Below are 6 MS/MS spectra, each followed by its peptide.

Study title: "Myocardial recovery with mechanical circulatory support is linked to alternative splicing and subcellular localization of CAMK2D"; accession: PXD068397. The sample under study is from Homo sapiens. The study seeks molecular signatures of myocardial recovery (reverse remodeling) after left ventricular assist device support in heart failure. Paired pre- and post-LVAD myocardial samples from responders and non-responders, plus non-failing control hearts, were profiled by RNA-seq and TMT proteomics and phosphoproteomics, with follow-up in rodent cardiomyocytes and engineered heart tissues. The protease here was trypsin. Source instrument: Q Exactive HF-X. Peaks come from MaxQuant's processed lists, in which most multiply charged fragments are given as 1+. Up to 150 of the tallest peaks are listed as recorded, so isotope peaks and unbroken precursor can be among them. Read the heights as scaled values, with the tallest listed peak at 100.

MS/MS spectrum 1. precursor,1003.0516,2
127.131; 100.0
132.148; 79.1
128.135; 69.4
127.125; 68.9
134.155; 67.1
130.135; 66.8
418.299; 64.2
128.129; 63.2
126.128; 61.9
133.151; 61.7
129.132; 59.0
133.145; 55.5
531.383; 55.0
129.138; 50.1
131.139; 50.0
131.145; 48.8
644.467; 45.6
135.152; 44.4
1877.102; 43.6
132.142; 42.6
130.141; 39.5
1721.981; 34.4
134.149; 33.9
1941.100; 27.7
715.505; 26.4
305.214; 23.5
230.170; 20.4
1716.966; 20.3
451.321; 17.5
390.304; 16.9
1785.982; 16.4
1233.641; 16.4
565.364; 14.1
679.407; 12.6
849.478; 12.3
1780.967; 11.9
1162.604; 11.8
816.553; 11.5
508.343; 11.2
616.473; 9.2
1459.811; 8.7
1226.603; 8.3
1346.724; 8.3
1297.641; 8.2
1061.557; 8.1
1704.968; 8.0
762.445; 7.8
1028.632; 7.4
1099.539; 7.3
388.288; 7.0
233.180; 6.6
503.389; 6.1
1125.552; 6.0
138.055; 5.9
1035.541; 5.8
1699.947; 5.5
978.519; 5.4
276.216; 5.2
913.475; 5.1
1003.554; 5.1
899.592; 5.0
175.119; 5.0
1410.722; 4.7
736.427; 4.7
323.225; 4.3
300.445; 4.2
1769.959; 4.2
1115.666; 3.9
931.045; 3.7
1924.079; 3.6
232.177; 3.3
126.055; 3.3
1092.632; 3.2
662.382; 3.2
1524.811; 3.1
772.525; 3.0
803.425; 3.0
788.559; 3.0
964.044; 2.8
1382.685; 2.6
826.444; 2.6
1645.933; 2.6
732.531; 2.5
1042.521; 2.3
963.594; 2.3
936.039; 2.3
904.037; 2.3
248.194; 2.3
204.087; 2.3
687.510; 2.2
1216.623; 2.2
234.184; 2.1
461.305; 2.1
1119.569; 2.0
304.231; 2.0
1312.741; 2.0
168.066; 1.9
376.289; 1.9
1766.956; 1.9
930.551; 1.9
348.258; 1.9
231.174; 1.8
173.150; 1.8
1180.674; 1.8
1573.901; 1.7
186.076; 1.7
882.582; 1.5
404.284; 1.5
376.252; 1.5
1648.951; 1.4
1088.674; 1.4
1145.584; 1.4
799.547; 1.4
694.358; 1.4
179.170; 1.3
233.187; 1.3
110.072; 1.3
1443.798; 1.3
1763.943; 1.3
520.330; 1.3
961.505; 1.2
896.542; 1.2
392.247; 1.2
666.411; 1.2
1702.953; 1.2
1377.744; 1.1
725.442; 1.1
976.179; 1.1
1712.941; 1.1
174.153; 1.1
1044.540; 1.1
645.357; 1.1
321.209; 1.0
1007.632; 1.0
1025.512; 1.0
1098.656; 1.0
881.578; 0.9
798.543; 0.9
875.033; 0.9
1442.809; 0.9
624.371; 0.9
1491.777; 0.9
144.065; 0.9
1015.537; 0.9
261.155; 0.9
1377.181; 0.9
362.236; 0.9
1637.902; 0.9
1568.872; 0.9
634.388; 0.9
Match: [TMTpro]-LLLATM[Oxidation]ESM[Oxidation]NGGK[TMTpro] - very strong, 99%
Peaks accounted for: 451.321 = y_1, 508.343 = y_2, 565.364 = y_3, 679.407 = y_4, 826.444 = y_5, 913.475 = y_6, 1042.521 = y_7, 418.299 = b_1, 531.383 = b_2, 644.467 = b_3, 715.505 = b_4, 816.553 = b_5, 963.594 = b_6, 1092.632 = b_7, 662.382 = y_4-NH3, 762.445 = y_5-CH4SO, 849.478 = y_6-CH4SO, 978.519 = y_7-CH4SO, 1125.552 = y_8-CH4SO, 1226.603 = y_9-CH4SO, 1297.641 = y_10-CH4SO, 1410.722 = y_11-CH4SO, 798.543 = b_5-H2O, 899.592 = b_6-CH4SO, 1028.632 = b_7-CH4SO, 1115.666 = b_8-CH4SO, 390.304 = a_1, 503.389 = a_2, 616.473 = a_3, 687.510 = a_4, 788.559 = a_5, 305.214 = whole tag, 126.128 = reporter, 127.125 = reporter, 127.131 = reporter, 128.129 = reporter, 128.135 = reporter, 129.132 = reporter, 129.138 = reporter, 130.135 = reporter, 130.141 = reporter, 131.139 = reporter, 131.145 = reporter, 132.142 = reporter, 132.148 = reporter, 133.145 = reporter, 133.151 = reporter, 134.149 = reporter, 134.155 = reporter, 135.152 = reporter

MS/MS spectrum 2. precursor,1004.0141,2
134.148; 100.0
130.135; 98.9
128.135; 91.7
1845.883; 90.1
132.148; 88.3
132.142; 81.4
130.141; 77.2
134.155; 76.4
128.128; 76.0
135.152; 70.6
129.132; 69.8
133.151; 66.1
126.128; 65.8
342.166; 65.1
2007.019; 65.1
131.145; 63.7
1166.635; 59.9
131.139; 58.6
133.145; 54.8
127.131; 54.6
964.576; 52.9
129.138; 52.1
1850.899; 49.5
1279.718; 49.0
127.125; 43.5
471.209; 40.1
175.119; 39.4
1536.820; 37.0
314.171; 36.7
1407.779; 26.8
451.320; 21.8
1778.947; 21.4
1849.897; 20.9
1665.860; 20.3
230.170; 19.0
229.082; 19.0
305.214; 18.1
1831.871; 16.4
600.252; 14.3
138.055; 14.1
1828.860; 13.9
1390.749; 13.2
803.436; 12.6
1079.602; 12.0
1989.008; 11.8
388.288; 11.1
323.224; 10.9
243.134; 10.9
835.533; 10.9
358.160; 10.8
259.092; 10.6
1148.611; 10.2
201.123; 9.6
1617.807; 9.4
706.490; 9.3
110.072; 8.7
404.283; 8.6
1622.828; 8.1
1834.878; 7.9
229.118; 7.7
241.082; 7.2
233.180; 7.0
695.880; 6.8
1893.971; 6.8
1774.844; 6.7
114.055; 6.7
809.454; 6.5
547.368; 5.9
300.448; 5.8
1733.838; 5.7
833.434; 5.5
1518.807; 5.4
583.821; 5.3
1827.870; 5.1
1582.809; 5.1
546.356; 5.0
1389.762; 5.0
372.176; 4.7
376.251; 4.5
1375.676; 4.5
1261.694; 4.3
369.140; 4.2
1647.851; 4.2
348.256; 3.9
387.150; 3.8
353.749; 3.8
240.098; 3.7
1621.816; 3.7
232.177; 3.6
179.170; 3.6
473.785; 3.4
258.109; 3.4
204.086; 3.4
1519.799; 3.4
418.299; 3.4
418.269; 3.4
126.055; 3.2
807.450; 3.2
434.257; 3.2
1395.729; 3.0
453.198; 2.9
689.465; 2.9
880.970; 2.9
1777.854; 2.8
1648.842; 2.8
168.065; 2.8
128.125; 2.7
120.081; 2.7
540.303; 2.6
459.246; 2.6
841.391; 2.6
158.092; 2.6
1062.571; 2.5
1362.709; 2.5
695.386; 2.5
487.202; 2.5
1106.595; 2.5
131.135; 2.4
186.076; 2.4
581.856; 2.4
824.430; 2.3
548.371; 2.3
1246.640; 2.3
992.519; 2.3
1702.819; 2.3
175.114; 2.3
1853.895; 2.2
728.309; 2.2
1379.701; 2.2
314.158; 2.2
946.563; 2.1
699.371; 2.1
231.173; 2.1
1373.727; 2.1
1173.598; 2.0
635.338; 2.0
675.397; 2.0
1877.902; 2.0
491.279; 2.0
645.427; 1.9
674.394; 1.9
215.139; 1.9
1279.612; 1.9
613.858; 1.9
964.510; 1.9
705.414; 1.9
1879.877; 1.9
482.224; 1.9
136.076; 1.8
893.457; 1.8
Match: [Acetyl]-ADLEEQLSDEEK[TMTpro]VR - very strong, 99%
Peaks accounted for: 175.119 = y_1, 706.490 = y_3, 835.533 = y_4, 964.576 = y_5, 1079.602 = y_6, 1166.635 = y_7, 583.821 = y_7++, 1279.718 = y_8, 1407.779 = y_9, 1536.820 = y_10, 1665.860 = y_11, 833.434 = y_11++, 1778.947 = y_12, 1893.971 = y_13, 114.055 = b_1, 229.082 = b_2, 342.166 = b_3, 471.209 = b_4, 600.252 = b_5, 728.309 = b_6, 841.391 = b_7, 1733.838 = b_12, 158.092 = y_1-NH3, 689.465 = y_3-NH3, 946.563 = y_5-H2O, 1062.571 = y_6-NH3, 1389.762 = y_9-H2O, 1390.749 = y_9-NH3, 695.386 = y_9-H2O++, 695.880 = y_9-NH3++, 1518.807 = y_10-H2O, 1647.851 = y_11-H2O, 824.430 = y_11-H2O++, 880.970 = y_12-H2O++, 453.198 = b_4-H2O, 314.171 = a_3, 2007.019 = precursor, 201.123 = int(LS), 215.139 = int(LE-CO), 229.118 = int(DL), 240.098 = int(EQ-H2O), 241.082 = int(EE-H2O), 243.134 = int(LE), 258.109 = int(EQ), 259.092 = int(EE), 358.160 = int(DLE), 369.140 = int(EEQ-H2O), 372.176 = int(LEE), 387.150 = int(EEQ), 487.202 = int(DLEE), 305.214 = whole tag, 126.128 = reporter, 127.125 = reporter, 127.131 = reporter, 128.125 = reporter, 128.128 = reporter, 128.135 = reporter, 129.132 = reporter, 129.138 = reporter, 130.135 = reporter, 130.141 = reporter, 131.135 = reporter, 131.139 = reporter, 131.145 = reporter, 132.142 = reporter, 132.148 = reporter, 133.145 = reporter, 133.151 = reporter, 134.148 = reporter, 134.155 = reporter, 135.152 = reporter, 1519.799 = y_10-H2O iso1, 1648.842 = y_11-H2O iso1

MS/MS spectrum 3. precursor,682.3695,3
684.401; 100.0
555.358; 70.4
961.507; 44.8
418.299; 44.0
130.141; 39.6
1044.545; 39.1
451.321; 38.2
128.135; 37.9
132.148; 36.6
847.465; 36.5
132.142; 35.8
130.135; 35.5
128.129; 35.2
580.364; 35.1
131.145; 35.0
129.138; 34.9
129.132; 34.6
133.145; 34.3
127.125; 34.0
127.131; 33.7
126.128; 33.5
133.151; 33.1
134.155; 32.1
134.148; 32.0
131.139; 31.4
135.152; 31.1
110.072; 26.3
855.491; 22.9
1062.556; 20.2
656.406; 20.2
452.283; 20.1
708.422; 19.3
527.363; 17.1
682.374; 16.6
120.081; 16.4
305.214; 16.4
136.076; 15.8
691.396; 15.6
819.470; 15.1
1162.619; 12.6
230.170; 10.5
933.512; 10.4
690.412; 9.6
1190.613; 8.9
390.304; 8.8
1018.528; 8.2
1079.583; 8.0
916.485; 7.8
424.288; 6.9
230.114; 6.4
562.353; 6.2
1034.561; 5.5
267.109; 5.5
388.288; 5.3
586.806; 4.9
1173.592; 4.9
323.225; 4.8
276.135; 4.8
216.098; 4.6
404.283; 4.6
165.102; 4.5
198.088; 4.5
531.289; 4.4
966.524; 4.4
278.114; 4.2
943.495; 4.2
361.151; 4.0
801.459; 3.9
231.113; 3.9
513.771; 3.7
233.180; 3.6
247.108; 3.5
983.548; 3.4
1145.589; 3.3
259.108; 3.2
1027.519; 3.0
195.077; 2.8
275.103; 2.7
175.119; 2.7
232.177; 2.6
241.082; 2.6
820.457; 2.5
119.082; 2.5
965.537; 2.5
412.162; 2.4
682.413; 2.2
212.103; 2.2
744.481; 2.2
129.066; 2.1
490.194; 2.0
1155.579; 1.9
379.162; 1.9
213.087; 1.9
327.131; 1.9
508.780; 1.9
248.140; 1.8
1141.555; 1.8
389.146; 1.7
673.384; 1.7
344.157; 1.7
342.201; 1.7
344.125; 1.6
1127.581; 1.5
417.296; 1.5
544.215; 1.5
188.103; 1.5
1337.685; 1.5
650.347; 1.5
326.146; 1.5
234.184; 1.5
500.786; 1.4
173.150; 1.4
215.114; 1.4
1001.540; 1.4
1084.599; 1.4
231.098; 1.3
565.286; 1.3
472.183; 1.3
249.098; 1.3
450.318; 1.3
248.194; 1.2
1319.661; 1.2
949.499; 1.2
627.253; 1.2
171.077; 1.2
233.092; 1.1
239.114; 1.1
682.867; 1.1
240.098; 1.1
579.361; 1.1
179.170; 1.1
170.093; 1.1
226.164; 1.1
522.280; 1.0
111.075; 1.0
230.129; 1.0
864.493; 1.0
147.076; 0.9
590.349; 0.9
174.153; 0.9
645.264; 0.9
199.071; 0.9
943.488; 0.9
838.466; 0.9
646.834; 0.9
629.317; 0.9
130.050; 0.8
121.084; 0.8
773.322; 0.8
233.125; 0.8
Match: [TMTpro]-LHEYNTQFQEK[TMTpro] - very strong, 99%
Peaks accounted for: 451.321 = y_1, 226.164 = y_1++, 580.364 = y_2, 708.422 = y_3, 855.491 = y_4, 983.548 = y_5, 1084.599 = y_6, 418.299 = b_1, 555.358 = b_2, 684.401 = b_3, 847.465 = b_4, 961.507 = b_5, 1062.556 = b_6, 1190.613 = b_7, 1337.685 = b_8, 562.353 = y_2-H2O, 690.412 = y_3-H2O, 691.396 = y_3-NH3, 838.466 = y_4-NH3, 965.537 = y_5-H2O, 966.524 = y_5-NH3, 943.495 = b_5-H2O, 1044.545 = b_6-H2O, 1173.592 = b_7-NH3, 586.806 = b_7-H2O++, 1319.661 = b_8-H2O, 390.304 = a_1, 527.363 = a_2, 656.406 = a_3, 819.470 = a_4, 933.512 = a_5, 1034.561 = a_6, 1162.619 = a_7, 682.374 = precursor+++, 188.103 = int(NT-CO), 198.088 = int(NT-H2O), 212.103 = int(TQ-H2O), 216.098 = int(NT), 230.114 = int(TQ), 239.114 = int(HE-CO), 248.140 = int(QF-CO), 249.098 = int(HE-H2O), 267.109 = int(HE), 276.135 = int(QF), 278.114 = int(YN), 326.146 = int(NTQ-H2O), 344.157 = int(NTQ), 361.151 = int(YNT-H2O), 379.162 = int(YNT), 544.215 = int(HEYN), 110.072 = imm(H), 120.081 = imm(F), 136.076 = imm(Y), 305.214 = whole tag, 126.128 = reporter, 127.125 = reporter, 127.131 = reporter, 128.129 = reporter, 128.135 = reporter, 129.132 = reporter, 129.138 = reporter, 130.135 = reporter, 130.141 = reporter, 131.139 = reporter, 131.145 = reporter, 132.142 = reporter, 132.148 = reporter, 133.145 = reporter, 133.151 = reporter, 134.148 = reporter, 134.155 = reporter, 135.152 = reporter, 111.075 = imm(H) iso1, 121.084 = imm(F) iso1

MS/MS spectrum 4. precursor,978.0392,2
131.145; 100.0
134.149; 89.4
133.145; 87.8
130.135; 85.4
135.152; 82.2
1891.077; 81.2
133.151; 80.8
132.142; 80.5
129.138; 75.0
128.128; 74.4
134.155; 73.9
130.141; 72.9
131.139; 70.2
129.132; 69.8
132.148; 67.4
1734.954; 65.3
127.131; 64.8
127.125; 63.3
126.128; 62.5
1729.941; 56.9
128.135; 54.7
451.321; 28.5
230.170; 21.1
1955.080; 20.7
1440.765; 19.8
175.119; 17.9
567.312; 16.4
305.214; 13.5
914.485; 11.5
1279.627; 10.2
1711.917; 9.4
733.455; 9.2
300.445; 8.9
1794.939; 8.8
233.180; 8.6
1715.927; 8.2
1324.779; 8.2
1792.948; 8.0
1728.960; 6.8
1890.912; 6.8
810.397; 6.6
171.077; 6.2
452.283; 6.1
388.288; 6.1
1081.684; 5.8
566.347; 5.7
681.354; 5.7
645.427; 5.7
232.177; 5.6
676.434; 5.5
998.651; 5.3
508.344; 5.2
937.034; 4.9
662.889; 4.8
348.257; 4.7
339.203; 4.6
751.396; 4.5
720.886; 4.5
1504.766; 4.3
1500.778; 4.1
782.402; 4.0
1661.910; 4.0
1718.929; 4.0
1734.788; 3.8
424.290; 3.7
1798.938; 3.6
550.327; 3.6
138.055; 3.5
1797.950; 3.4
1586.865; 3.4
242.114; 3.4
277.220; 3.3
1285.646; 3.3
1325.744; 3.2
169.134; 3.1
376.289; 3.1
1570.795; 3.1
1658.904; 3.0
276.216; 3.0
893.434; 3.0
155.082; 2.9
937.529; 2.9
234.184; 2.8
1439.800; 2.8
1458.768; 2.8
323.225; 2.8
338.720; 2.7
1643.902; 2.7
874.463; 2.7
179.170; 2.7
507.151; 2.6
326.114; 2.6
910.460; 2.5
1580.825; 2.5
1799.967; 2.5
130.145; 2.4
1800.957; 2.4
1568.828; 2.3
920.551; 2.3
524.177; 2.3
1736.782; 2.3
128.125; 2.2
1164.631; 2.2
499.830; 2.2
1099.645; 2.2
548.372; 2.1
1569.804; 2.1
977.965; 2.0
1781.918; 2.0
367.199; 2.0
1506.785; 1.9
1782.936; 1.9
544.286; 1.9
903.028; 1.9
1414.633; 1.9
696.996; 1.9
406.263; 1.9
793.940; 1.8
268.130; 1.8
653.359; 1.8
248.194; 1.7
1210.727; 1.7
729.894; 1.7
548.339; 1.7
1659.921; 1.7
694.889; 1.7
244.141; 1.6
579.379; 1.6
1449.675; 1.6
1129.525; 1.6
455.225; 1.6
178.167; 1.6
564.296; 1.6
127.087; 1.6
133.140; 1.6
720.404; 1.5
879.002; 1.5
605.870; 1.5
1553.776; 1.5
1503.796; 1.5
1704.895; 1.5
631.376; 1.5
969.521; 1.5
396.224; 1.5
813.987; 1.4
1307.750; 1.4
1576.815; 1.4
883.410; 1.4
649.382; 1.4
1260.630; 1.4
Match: [TMTpro]-FDNEM[Oxidation]K[TMTpro]DK[TMTpro] - strong, 90%
Peaks accounted for: 451.321 = y_1, 566.347 = y_2, 998.651 = y_3, 694.889 = y_6++, 1503.796 = y_7, 452.283 = b_1, 567.312 = b_2, 681.354 = b_3, 810.397 = b_4, 1504.766 = b_7, 548.339 = y_2-H2O, 1081.684 = y_4-CH4SO, 1210.727 = y_5-CH4SO, 1324.779 = y_6-CH4SO, 662.889 = y_6-CH4SO++, 1439.800 = y_7-CH4SO, 893.434 = b_5-CH4SO, 1325.744 = b_6-CH4SO, 1440.765 = b_7-CH4SO, 424.290 = a_1, 653.359 = a_3, 782.402 = a_4, 969.521 = precursor-NH3++, 1955.080 = precursor, 305.214 = whole tag, 126.128 = reporter, 127.125 = reporter, 127.131 = reporter, 128.125 = reporter, 128.128 = reporter, 128.135 = reporter, 129.132 = reporter, 129.138 = reporter, 130.135 = reporter, 130.141 = reporter, 130.145 = reporter, 131.139 = reporter, 131.145 = reporter, 132.142 = reporter, 132.148 = reporter, 133.140 = reporter, 133.145 = reporter, 133.151 = reporter, 134.149 = reporter, 134.155 = reporter, 135.152 = reporter

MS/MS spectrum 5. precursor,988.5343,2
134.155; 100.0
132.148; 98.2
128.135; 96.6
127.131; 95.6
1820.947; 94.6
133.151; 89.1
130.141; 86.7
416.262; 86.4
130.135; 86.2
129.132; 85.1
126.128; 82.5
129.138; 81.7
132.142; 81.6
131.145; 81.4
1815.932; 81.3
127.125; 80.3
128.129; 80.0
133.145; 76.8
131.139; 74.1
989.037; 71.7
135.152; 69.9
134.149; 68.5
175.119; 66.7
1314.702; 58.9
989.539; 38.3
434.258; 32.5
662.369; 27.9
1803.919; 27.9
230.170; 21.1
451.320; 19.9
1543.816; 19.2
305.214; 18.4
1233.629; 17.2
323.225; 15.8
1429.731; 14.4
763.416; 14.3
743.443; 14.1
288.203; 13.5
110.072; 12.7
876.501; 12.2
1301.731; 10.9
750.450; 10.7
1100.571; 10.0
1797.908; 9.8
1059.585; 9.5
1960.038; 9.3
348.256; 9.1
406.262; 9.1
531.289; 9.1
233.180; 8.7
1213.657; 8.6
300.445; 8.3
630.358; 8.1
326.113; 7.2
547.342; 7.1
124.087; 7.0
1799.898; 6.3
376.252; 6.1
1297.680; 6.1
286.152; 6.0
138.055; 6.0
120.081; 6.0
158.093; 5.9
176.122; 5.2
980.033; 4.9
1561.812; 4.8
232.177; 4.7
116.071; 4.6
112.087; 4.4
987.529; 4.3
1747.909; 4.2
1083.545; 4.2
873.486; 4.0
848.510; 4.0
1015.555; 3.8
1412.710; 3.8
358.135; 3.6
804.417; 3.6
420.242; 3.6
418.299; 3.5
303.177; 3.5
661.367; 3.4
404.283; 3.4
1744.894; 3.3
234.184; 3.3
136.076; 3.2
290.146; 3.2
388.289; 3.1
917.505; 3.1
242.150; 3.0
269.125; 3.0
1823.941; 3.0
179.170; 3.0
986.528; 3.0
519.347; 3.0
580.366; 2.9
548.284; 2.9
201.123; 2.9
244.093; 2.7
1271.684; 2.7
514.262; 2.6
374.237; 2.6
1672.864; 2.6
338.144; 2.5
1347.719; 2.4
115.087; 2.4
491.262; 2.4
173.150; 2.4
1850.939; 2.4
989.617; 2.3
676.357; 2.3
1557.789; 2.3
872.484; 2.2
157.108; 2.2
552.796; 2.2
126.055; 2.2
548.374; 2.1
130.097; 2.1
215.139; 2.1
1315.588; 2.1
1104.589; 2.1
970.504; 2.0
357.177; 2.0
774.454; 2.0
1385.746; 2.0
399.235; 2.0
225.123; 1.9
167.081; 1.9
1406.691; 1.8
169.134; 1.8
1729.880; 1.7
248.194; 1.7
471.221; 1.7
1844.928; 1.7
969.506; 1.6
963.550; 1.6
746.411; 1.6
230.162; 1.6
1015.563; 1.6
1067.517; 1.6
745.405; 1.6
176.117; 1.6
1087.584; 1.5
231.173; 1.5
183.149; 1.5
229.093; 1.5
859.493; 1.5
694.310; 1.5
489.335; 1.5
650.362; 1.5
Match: [TMTpro]-ELDTLNNEIVDLQR - very strong, 99%
Peaks accounted for: 175.119 = y_1, 303.177 = y_2, 416.262 = y_3, 531.289 = y_4, 630.358 = y_5, 743.443 = y_6, 872.484 = y_7, 986.528 = y_8, 1100.571 = y_9, 1213.657 = y_10, 1314.702 = y_11, 1429.731 = y_12, 434.258 = b_1, 547.342 = b_2, 662.369 = b_3, 763.416 = b_4, 876.501 = b_5, 1104.589 = b_7, 1233.629 = b_8, 157.108 = y_1-H2O, 158.093 = y_1-NH3, 286.152 = y_2-NH3, 399.235 = y_3-NH3, 514.262 = y_4-NH3, 969.506 = y_8-NH3, 1083.545 = y_9-NH3, 1297.680 = y_11-NH3, 1412.710 = y_12-NH3, 745.405 = b_4-H2O, 406.262 = a_1, 519.347 = a_2, 848.510 = a_5, 215.139 = int(TL), 229.093 = int(NN), 242.150 = int(LQ), 244.093 = int(NE), 357.177 = int(NEI), 358.135 = int(NNE), 471.221 = int(LNNE), 112.087 = imm(R-NH3), 305.214 = whole tag, 126.128 = reporter, 127.125 = reporter, 127.131 = reporter, 128.129 = reporter, 128.135 = reporter, 129.132 = reporter, 129.138 = reporter, 130.135 = reporter, 130.141 = reporter, 131.139 = reporter, 131.145 = reporter, 132.142 = reporter, 132.148 = reporter, 133.145 = reporter, 133.151 = reporter, 134.149 = reporter, 134.155 = reporter, 135.152 = reporter, 176.122 = y_1 iso1

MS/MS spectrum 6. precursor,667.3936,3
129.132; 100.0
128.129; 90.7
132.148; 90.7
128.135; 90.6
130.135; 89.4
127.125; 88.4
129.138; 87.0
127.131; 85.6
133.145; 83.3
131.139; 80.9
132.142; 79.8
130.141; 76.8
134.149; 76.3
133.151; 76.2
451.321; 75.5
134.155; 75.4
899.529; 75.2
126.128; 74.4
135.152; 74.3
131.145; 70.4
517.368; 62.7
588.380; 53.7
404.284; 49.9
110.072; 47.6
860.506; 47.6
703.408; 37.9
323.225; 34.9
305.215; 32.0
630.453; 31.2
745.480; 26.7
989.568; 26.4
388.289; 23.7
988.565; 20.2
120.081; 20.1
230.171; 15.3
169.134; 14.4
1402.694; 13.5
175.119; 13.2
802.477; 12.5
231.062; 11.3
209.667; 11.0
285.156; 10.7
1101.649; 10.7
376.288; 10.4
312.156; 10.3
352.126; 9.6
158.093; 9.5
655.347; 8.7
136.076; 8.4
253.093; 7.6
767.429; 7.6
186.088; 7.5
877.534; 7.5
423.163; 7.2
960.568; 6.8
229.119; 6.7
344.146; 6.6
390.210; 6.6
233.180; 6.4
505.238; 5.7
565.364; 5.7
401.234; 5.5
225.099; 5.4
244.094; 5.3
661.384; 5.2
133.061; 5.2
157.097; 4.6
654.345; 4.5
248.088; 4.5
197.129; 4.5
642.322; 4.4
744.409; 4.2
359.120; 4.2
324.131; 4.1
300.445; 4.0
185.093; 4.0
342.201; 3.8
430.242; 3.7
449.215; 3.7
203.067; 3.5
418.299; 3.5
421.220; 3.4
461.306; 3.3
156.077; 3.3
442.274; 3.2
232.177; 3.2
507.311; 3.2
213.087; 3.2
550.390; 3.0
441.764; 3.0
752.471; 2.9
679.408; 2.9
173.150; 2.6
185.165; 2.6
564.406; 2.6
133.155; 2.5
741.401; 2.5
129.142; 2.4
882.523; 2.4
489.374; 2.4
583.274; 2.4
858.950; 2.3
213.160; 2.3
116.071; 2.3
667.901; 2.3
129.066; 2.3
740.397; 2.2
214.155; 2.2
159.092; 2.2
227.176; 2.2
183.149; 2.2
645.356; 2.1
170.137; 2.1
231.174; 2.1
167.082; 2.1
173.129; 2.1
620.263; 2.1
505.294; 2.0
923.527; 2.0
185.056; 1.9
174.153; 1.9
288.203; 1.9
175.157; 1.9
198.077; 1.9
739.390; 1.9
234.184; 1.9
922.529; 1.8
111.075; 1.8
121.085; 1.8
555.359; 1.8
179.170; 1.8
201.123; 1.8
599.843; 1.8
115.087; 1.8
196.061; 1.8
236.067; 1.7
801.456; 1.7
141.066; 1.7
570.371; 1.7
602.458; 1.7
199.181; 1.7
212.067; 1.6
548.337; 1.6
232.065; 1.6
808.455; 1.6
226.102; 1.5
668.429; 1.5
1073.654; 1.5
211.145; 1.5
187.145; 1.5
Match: [TMTpro]-VIIDDQLPVDHK[TMTpro] - very strong, 99%
Peaks accounted for: 451.321 = y_1, 588.380 = y_2, 703.408 = y_3, 802.477 = y_4, 899.529 = y_5, 404.284 = b_1, 517.368 = b_2, 630.453 = b_3, 745.480 = b_4, 860.506 = b_5, 988.565 = b_6, 1101.649 = b_7, 570.371 = y_2-H2O, 376.288 = a_1, 489.374 = a_2, 602.458 = a_3, 960.568 = a_6, 1073.654 = a_7, 169.134 = int(PV-CO), 183.149 = int(LP-CO), 197.129 = int(PV), 199.181 = int(II-CO), 201.123 = int(ID-CO), 203.067 = int(DD-CO), 211.145 = int(LP), 225.099 = int(DH-CO), 227.176 = int(II), 229.119 = int(ID), 231.062 = int(DD), 244.094 = int(DQ), 253.093 = int(DH), 312.156 = int(PVD), 342.201 = int(IID), 344.146 = int(IDD), 359.120 = int(DDQ), 449.215 = int(PVDH), 110.072 = imm(H), 305.215 = whole tag, 126.128 = reporter, 127.125 = reporter, 127.131 = reporter, 128.129 = reporter, 128.135 = reporter, 129.132 = reporter, 129.138 = reporter, 129.142 = reporter, 130.135 = reporter, 130.141 = reporter, 131.139 = reporter, 131.145 = reporter, 132.142 = reporter, 132.148 = reporter, 133.145 = reporter, 133.151 = reporter, 133.155 = reporter, 134.149 = reporter, 134.155 = reporter, 135.152 = reporter, 111.075 = imm(H) iso1, 170.137 = int(PV-CO) iso1, 226.102 = int(DH-CO) iso1, 232.065 = int(DD) iso1